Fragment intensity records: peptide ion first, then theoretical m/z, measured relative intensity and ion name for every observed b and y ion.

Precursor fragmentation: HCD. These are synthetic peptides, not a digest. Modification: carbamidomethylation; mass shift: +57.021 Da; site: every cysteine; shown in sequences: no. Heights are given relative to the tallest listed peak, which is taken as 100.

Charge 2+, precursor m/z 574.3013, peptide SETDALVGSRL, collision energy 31
<pre>
> 132.102=4 [y1]
> 217.082=70 [b2]
> 318.130=11 [b3]
> 375.235=6 [y3]
> 432.257=86 [y4]
> 433.157=7 [b4]
> 504.194=11 [b5]
> 531.325=100 [y5]
> 617.278=5 [b6]
> 644.409=70 [y6]
> 715.446=52 [y7]
> 830.473=41 [y8]
> 931.521=73 [y9]
</pre>

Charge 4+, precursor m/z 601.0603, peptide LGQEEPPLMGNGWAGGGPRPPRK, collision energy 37
<pre>
> 147.113=34 [y1]
> 171.113=16 [b2]
> 249.163=8 [y4 2+]
> 299.171=14 [b3]
> 428.214=8 [b4]
> 461.272=17 [y9 2+]
> 496.791=47 [y10 2+]
> 557.257=32 [b5]
> 583.311=9 [y17 3+]
> 589.831=19 [y11 2+]
> 615.662=20 [y18 3+]
> 618.341=54 [y12 2+]
> 654.309=32 [b6]
> 675.363=31 [y13 2+]
> 703.874=100 [y14 2+]
> 751.362=16 [b7]
> 752.376=15 [b22 3+]
> 763.383=8 [y22 3+]
> 769.394=61 [y15 2+]
> 825.936=15 [y16 2+]
> 864.446=33 [b8]
> 874.462=21 [y17 2+]
</pre>

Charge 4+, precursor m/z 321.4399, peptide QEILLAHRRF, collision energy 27
<pre>
> 166.086=2 [y1]
> 258.108=4 [b2]
> 308.177=2 [y4 2+]
> 322.187=100 [y2]
> 343.696=20 [y5 2+]
> 371.193=4 [b3]
> 456.780=6 [y7 2+]
> 513.322=2 [y8 2+]
</pre>

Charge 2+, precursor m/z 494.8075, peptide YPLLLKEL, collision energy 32
<pre>
> 132.102=12 [y1]
> 261.123=27 [b2]
> 374.207=13 [b3]
> 389.239=48 [y3]
> 413.276=100 [y7 2+]
> 429.260=2 [b7 2+]
> 487.292=9 [b4]
> 502.324=33 [y4]
> 600.376=5 [b5]
> 615.408=48 [y5]
> 728.492=41 [y6]
> 825.544=20 [y7]
> 857.513=3 [b7]
</pre>

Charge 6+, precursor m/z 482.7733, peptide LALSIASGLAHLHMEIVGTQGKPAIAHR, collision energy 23
<pre>
> 175.119=7 [y1]
> 185.128=100 [b2]
> 298.213=10 [b3]
> 332.698=19 [y6 2+]
> 383.215=10 [y3]
> 385.245=10 [b4]
> 412.239=5 [y12 3+]
> 425.256=7 [y8 2+]
> 553.308=16 [b16 3+]
> 568.320=49 [y11 2+]
> 582.314=41 [y16 3+]
> 617.854=26 [y12 2+]
> 620.009=11 [y17 3+]
> 664.389=32 [y6]
> 665.695=7 [y18 3+]
> 674.396=17 [y13 2+]
> 689.374=18 [y19 3+]
> 746.076=17 [y21 3+]
> 775.087=38 [y22 3+]
> 775.763=23 [b23 3+]
> 798.766=64 [y23 3+]
> 799.442=52 [b24 3+]
</pre>

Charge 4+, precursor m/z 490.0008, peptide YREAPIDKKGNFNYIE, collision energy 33
<pre>
> 148.060=100 [y1]
> 260.629=6 [b4 2+]
> 261.145=4 [y2]
> 309.156=61 [b5 2+]
> 320.172=3 [b2]
> 365.698=3 [b6 2+]
> 423.211=4 [b7 2+]
> 449.214=8 [b3]
> 511.932=14 [b13 3+]
> 520.251=70 [b4]
> 566.286=12 [b14 3+]
> 617.304=6 [b5]
> 636.838=6 [b11 2+]
> 710.373=8 [b12 2+]
> 719.372=3 [y12 2+]
> 730.388=14 [b6]
> 767.394=37 [b13 2+]
> 845.415=24 [b7]
> 848.926=19 [b14 2+]
> 973.510=3 [b8]
</pre>

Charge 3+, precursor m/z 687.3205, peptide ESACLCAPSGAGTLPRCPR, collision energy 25
<pre>
> 175.119=1 [y1]
> 217.082=2 [b2]
> 272.172=1 [y2]
> 288.119=3 [b3]
> 448.150=5 [b4]
> 478.758=2 [y8 2+]
> 542.788=1 [y10 2+]
> 561.234=4 [b5]
> 586.304=2 [y11 2+]
> 634.830=71 [y12 2+]
> 670.349=52 [y13 2+]
> 721.264=2 [b6]
> 750.364=100 [y14 2+]
> 792.302=1 [b7]
> 806.906=39 [y15 2+]
> 886.921=16 [y16 2+]
> 922.440=6 [y17 2+]
</pre>